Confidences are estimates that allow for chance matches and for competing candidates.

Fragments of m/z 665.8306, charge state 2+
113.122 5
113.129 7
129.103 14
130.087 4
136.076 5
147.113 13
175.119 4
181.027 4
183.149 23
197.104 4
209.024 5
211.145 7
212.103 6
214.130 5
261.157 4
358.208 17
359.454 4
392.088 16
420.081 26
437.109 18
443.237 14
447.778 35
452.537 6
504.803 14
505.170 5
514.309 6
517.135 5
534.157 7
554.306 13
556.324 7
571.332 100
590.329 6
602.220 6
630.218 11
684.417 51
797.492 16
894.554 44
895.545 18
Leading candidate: C[Trioxidation]GNNPLIGRPNK, 0.90
Modifications: trioxidation on C1 | Molecular formula: C53H91N19O19S | Theoretical neutral mass: 1329.6459 Da | Share of listed intensity explained: 82% | Cleavages seen: 11 of 11 | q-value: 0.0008 | Protein match: RNA helicase aquarius (AQR, O60306) | Order not shown by the fragments: none
Fragment assignments: {"571.332": "y5", "684.417": "y6", "894.554": "y8", "447.778": "y8++", "420.081": "b4-NH3", "183.149": "int PL-CO", "437.109": "b4", "358.208": "y3", "797.492": "y7", "504.803": "y9++", "129.103": "y1-H2O", "147.113": "y1", "554.306": "y5-NH3", "630.218": "b6-NH3", "211.145": "int PL", "534.157": "b5", "212.103": "int NP", "514.309": "y4", "590.329": "y11++", "209.024": "b2", "214.130": "int GR", "517.135": "b5-NH3", "261.157": "y2", "181.027": "a2", "130.087": "y1-NH3"}

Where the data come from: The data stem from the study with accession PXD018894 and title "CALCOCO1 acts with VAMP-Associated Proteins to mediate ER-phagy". The sample under study is from Homo sapiens. Proteins were proteolysed with trypsin. Instrument: Q Exactive, HCD.